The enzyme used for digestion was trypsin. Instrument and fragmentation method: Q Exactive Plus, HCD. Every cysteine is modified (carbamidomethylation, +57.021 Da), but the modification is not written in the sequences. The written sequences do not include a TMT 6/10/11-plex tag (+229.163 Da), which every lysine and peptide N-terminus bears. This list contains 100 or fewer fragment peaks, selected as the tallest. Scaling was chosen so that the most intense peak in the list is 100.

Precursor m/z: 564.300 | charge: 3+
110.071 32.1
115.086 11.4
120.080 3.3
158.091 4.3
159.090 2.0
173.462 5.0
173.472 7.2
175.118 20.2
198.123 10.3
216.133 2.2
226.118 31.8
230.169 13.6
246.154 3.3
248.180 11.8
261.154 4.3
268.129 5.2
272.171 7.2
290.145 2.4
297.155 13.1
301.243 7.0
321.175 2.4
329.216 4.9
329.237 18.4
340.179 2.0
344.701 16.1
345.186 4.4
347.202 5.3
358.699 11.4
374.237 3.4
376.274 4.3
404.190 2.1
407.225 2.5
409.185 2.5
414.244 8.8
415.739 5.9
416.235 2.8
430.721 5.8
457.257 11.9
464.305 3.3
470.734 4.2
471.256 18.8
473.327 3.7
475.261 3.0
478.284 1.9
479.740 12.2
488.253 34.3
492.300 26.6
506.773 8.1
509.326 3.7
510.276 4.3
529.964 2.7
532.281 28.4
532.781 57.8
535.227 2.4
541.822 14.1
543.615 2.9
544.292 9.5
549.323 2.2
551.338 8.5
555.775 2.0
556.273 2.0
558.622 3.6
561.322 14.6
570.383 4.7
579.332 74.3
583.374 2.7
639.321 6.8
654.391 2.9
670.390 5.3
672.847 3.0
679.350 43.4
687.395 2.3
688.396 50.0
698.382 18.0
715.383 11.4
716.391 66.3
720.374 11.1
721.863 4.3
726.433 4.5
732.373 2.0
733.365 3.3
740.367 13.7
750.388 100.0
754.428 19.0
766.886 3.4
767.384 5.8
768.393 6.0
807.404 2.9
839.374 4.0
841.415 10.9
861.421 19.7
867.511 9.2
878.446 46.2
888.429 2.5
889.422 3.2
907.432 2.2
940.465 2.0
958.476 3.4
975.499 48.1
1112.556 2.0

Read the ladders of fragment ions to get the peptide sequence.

Precursor at m/z 564.300 and 3+, hence neutral mass 1689.878 Da.

y ladder from the C-terminus, baseline water + proton = 19.018:
y1 175.118: +156.100 = R
y2 246.154: +71.036 = A
y3 347.202: +101.048 = T
y4 475.261: +128.059 = Q
y5 532.281: +57.020 = G
y6 679.350: +147.069 = F
y7 750.388: +71.038 = A
y8 878.446: +128.058 = Q
y9 975.499: +97.053 = P
y10 1112.556: +137.057 = H
Intact peptide (MH+) less the final y ion: 578.33 = a stretch that the mass alone does not identify

b ladder, starting at 1.007 for a proton, read from the N-terminus:
b1 329.237: +328.230 = V with the terminal +229.16
b2 492.300: +163.063 = Y
b3 579.332: +87.032 = S
b4 716.391: +137.059 = H

Matched to VYSHPQAFGQTAR, 1689.879 Da calc.

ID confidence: secure
Annotated peaks: 110.071 -> H immonium; 120.080 -> F immonium; 158.091 -> y1-NH3; 175.118 -> y1; 198.123 -> int(PQ-CO); 226.118 -> int(PQ); 230.169 -> tag ion; 246.154 -> y2; 297.155 -> int(PQA); 301.243 -> a1; 329.237 -> b1; 340.179 -> y6^2; 347.202 -> y3; 358.699 -> b4^2; 404.190 -> int(QAFG); 407.225 -> b5^2; 430.721 -> y8-H2O^2; 464.305 -> a2; 471.256 -> b6^2; 475.261 -> y4; 479.740 -> y9-NH3^2; 488.253 -> y9^2; 492.300 -> b2; 506.773 -> b7^2; 532.281 -> y5; 551.338 -> a3; 558.622 -> precursor-NH3^3; 561.322 -> b3-H2O; 579.332 -> b3; 672.847 -> b10^2; 679.350 -> y6; 688.396 -> a4; 698.382 -> b4-H2O; 716.391 -> b4; 732.373 -> y7-H2O; 733.365 -> y7-NH3; 750.388 -> y7; 861.421 -> y8-NH3; 878.446 -> y8; 958.476 -> y9-NH3; 975.499 -> y9; 1112.556 -> y10